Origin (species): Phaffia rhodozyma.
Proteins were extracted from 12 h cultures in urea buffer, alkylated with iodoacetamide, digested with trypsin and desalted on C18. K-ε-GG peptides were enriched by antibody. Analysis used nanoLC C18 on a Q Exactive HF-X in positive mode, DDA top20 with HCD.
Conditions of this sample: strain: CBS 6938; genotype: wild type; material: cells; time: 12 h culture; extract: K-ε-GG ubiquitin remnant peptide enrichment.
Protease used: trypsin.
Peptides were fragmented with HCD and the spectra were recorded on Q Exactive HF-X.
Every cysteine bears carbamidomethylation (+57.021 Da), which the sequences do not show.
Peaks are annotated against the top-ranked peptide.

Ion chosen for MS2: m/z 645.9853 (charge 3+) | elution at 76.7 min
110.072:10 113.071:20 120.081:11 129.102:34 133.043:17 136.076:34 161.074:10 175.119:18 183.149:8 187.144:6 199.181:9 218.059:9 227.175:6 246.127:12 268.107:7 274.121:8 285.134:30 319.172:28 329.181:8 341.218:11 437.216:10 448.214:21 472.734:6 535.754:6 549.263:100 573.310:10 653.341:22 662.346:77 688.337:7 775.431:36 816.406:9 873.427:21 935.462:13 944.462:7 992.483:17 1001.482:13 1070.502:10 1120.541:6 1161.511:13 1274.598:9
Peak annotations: 110.072 is imm H; 120.081 is imm F; 133.043 is imm C(cam); 136.076 is imm Y; 175.119 is y1; 199.181 is int(LI-CO); 218.059 is int(GC); 227.175 is int(LI); 246.127 is int(CL-CO); 274.121 is int(CL); 285.134 is b2; 319.172 is y3; 437.216 is b8++; 448.214 is y4; 472.734 is b9++; 549.263 is y5; 653.341 is b6; 662.346 is y6; 775.431 is y7; 816.406 is b7; 873.427 is b8; 935.462 is y8; 944.462 is b9; 992.483 is y9; 1001.482 is b10; 1120.541 is y11; 1161.511 is b11; 1274.598 is b12
What it could be:
* FHPTGIYGAGCLITEGSR (99%)
Modifications: only the fixed ones
Elemental formula: C85H130N24O26S
Precursor mass error: +1.6 ppm
Share of listed intensity explained: 80%
Backbone bonds with an ion: 12 of 17
Protein: Succinate dehydrogenase [ubiquinone] flavoprotein subunit, mitochondrial (A0A0F7SV99)
Protein positions: 286-303
Protein's organism: Phaffia rhodozyma
Peptide ends: one end was not made by the enzyme
Stretches of unproven order: F1-H2, P3-I6, G16-S17